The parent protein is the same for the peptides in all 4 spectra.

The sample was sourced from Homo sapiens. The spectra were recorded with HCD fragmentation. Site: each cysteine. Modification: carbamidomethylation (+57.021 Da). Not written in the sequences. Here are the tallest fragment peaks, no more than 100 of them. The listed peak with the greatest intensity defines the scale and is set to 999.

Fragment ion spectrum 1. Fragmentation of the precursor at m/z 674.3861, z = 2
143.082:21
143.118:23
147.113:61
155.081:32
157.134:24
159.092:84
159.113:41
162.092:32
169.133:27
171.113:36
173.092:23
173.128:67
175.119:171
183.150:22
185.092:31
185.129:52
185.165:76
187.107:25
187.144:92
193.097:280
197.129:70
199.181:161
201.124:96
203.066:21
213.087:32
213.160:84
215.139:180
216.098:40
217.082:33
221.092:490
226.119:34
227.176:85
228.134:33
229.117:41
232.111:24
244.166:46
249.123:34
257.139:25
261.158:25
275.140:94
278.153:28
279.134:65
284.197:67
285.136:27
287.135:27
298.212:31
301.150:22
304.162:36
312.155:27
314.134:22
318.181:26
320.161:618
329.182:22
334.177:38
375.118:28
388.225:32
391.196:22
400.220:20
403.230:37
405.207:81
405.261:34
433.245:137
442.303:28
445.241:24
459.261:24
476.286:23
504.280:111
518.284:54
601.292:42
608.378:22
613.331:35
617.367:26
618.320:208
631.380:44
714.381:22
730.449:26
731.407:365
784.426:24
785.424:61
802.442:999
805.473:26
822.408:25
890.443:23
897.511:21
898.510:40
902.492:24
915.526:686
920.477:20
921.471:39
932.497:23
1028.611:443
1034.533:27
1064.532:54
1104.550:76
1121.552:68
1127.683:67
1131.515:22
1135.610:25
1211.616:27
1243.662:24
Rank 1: GYVLIALNTVER (0.99)
Identified fragments: 157.134: internal IA-CO, 173.128: internal TV-CO, 175.119: y1+, 185.129: internal IA, 185.165: internal VL-CO, 193.097: a2+, 199.181: internal LI-CO, 201.124: internal TV, 213.160: internal VL, 216.098: internal NT, 221.092: b2+, 227.176: internal LI, 228.134: internal LN, 229.117: internal VE, 287.135: y2-NH3+, 298.212: internal LIA, 304.162: y2+, 320.161: b3+, 329.182: internal LNT, 400.220: internal ALNT, 403.230: y3+, 433.245: b4+, 504.280: y4+, 601.292: y5-NH3+, 617.367: b6+, 618.320: y5+, 714.381: y6-NH3+, 730.449: b7+, 731.407: y6+, 784.426: y7-H2O+, 802.442: y7+, 897.511: y8-H2O+, 915.526: y8+, 1028.611: y9+, 1127.683: y10+

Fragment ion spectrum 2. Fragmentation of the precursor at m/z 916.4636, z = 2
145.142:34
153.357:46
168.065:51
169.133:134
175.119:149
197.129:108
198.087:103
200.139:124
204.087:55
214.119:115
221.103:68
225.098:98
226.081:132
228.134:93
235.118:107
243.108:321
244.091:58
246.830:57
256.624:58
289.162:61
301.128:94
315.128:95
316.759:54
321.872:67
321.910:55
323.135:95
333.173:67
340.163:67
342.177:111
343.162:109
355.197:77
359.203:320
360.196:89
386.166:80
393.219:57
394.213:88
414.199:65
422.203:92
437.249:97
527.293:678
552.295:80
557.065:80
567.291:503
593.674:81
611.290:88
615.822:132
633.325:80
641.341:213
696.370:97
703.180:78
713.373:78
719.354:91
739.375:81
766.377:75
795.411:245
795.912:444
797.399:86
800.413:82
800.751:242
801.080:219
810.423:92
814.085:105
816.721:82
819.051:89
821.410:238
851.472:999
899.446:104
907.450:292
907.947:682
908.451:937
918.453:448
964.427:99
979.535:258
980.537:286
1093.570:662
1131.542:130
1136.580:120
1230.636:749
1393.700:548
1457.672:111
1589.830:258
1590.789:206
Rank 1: QNPVYHNQPLNPAPSR (0.99)
Identified fragments: 169.133: internal PV-CO, 175.119: y1+, 197.129: internal PV, 200.139: internal LN-CO, 225.098: b2-H2O+, 226.081: b2-NH3+, 228.134: internal LN, 243.108: b2+, 301.128: internal YH, 323.135: b3-NH3+, 340.163: b3+, 342.177: y3-NH3+, 359.203: y3+, 422.203: b4-NH3+, 527.293: y5+, 611.290: internal PVYHN, 615.822: y11++, 641.341: y6+, 795.411: y14++, 795.912: y14++ isotope, 851.472: y8+, 907.450: parent-H2O++, 907.947: parent-NH3++, 908.451: parent-NH3++ isotope, 964.427: b8-NH3+, 979.535: y9+, 980.537: y9+ isotope, 1093.570: y10+, 1230.636: y11+, 1393.700: y12+, 1589.830: y14+

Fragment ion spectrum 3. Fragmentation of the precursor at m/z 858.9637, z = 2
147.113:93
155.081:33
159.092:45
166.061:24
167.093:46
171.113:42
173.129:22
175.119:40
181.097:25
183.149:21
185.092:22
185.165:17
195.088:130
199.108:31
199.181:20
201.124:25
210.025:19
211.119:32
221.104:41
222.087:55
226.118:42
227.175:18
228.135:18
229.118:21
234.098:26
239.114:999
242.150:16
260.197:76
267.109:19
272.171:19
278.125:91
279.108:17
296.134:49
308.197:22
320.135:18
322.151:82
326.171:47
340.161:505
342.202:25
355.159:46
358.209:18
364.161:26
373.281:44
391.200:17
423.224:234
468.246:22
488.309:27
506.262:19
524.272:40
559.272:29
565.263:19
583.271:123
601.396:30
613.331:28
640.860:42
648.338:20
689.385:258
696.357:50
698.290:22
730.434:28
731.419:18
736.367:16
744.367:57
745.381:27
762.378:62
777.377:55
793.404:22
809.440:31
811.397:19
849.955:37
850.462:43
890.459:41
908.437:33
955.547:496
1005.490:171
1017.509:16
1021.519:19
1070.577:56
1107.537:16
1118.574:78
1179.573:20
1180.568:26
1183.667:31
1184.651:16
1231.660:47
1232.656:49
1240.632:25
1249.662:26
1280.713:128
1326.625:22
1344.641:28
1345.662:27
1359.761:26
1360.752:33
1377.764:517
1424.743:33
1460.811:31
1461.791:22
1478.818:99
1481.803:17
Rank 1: THTPPLDPQELDILK (0.99)
Identified fragments: 147.113: y1+, 171.113: internal TP-CO, 181.097: internal TP-H2O, 199.108: internal TP, 199.181: internal IL-CO, 201.124: internal LD-CO, 211.119: a2+, 221.104: b2-H2O+, 226.118: internal PQ, 227.175: internal IL, 229.118: internal LD, 239.114: b2+, 260.197: y2+, 308.197: internal PPL, 322.151: b3-H2O+, 326.171: internal PLD, 340.161: b3+, 342.202: internal LDI, 355.159: internal PQE, 373.281: y3+, 423.224: internal PPLD, 468.246: internal PQEL, 488.309: y4+, 583.271: internal PQELD, 601.396: y5+, 640.860: y11++, 648.338: internal PPLDPQ, 689.385: y12++, 696.357: internal PQELDI, 730.434: y6+, 744.367: b7-H2O+, 762.378: b7+, 849.955: parent-H2O++, 850.462: parent-H2O++ isotope, 955.547: y8+, 1070.577: y9+, 1183.667: y10+, 1280.713: y11+, 1326.625: b12-H2O+, 1344.641: b12+, 1359.761: y12-H2O+, 1377.764: y12+, 1460.811: y13-H2O+, 1461.791: y13-NH3+, 1478.818: y13+

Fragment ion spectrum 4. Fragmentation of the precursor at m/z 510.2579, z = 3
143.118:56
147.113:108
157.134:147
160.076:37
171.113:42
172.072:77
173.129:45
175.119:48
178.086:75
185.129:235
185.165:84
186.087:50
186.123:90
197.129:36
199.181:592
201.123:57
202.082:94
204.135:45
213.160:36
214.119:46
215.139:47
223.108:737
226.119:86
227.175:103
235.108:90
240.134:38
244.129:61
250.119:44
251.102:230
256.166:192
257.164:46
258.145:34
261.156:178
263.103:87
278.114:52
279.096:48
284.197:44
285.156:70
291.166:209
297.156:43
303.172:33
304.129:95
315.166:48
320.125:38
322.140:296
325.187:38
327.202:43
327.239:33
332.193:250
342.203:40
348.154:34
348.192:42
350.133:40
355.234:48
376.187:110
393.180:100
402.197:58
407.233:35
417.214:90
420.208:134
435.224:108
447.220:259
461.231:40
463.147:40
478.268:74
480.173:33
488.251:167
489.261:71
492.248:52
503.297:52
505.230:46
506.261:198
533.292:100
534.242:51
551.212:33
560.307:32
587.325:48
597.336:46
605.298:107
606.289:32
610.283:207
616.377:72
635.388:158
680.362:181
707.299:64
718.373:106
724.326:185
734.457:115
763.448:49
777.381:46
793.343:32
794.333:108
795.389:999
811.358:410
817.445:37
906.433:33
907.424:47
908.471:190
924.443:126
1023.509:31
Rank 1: SYALAVLSNYDANK (0.99)
Identified fragments: 147.113: y1+, 223.108: a2+, 244.129: y2-NH3+, 251.102: b2+, 256.166: internal ALA, 261.156: y2+, 284.197: internal LAV, 304.129: b3-H2O+, 315.166: y3-NH3+, 322.140: b3+, 332.193: y3+, 348.192: internal YAL, 350.133: internal YDA, 355.234: internal ALAV, 417.214: b4-H2O+, 435.224: b4+, 447.220: y4+, 478.268: a5+, 480.173: internal SNYD, 488.251: b5-H2O+, 506.261: b5+, 587.325: b6-H2O+, 610.283: y5+, 707.299: y6-NH3+, 724.326: y6+, 793.343: y7-H2O+, 794.333: y7-NH3+, 811.358: y7+, 906.433: y8-H2O+, 907.424: y8-NH3+, 924.443: y8+, 1023.509: y9+

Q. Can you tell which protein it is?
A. Epidermal growth factor receptor (EGFR, P00533).

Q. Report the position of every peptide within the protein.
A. GYVLIALNTVER (87-98), SYALAVLSNYDANK (116-129), THTPPLDPQELDILK (382-396), QNPVYHNQPLNPAPSR (1106-1121).

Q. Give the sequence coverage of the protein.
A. 5% of the sequence (57 out of 1210 residues).